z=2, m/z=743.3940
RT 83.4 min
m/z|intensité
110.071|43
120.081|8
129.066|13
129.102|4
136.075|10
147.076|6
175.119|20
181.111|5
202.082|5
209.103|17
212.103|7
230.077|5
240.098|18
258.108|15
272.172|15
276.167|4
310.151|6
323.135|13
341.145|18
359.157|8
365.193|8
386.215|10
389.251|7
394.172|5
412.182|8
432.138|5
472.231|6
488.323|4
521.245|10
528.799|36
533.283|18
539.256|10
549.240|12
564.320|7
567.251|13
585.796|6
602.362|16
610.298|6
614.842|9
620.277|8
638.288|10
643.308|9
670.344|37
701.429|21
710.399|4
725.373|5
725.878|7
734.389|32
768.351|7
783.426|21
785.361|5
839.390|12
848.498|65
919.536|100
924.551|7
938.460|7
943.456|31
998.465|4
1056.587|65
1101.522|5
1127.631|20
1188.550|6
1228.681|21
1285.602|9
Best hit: EQTAHAFVNVLTR
Probability: 0.99
Close rivals: none close
Modified residues: none
Chemical formula: C65H104N20O20
Calculated monoisotopic mass: 1484.7736 Da
Explained intensity: 67%
Bonds covered: 11 of 12
Protein's organism: Mus musculus
Precursor neutral mass: 1484.773 Da
Interpreted peaks: 110.071: imm(H) | 120.081: imm(F) | 175.119: y1 | 209.103: int. AH | 240.098: b2-18 | 258.108: b2 | 276.167: y2 | 310.151: int. TAH | 341.145: b3-18 | 359.157: b3 | 389.251: y3 | 412.182: b4-18 | 488.323: y4 | 528.799: y9(2+) | 539.256: a5 | 549.240: b5-18 | 564.320: y10(2+) | 567.251: b5 | 602.362: y5 | 610.298: a6 | 614.842: y11(2+) | 620.277: b6-18 | 638.288: b6 | 701.429: y6 | 734.389: precursor-18(2+) | 785.361: b7 | 848.498: y7 | 919.536: y8 | 998.465: b9 | 1056.587: y9 | 1127.631: y10 | 1228.681: y11

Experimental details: Sample organism: Mus musculus. The digest was prepared with trypsin. Measured on Orbitrap Exploris 480 (HCD).